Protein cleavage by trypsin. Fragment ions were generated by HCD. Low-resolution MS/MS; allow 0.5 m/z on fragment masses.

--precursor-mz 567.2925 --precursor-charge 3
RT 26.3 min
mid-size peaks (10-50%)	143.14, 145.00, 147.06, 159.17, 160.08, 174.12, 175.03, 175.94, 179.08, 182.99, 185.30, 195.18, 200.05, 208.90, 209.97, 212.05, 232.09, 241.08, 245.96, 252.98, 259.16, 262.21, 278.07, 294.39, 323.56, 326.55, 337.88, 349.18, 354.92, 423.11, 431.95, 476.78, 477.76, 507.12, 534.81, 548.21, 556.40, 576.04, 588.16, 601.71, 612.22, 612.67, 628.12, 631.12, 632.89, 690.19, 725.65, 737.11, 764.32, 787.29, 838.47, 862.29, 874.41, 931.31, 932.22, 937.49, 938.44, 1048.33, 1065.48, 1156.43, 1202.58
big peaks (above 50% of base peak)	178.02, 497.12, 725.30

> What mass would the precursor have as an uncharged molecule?
From (m/z − 1.00728) × 3 we get 1698.856 Da.

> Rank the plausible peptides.
TGQPNHQVLLDGAHGR
Est. probability: 99%

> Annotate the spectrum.
497.12 [y5], 725.30 [y7], 175.03 [y1], 232.09 [y2], 612.22 [y6], 159.17 [b2], 601.71 [y11 2+], 862.29 [b8], 185.30 [y3 2+], 259.16 [a3], 431.95 [b8 2+], 838.47 [y8], 1202.58 [y11], 937.49 [y9], 1065.48 [y10]

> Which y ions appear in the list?
y1, y2, y3, y5, y6, y7, y8, y9, y10 and y11.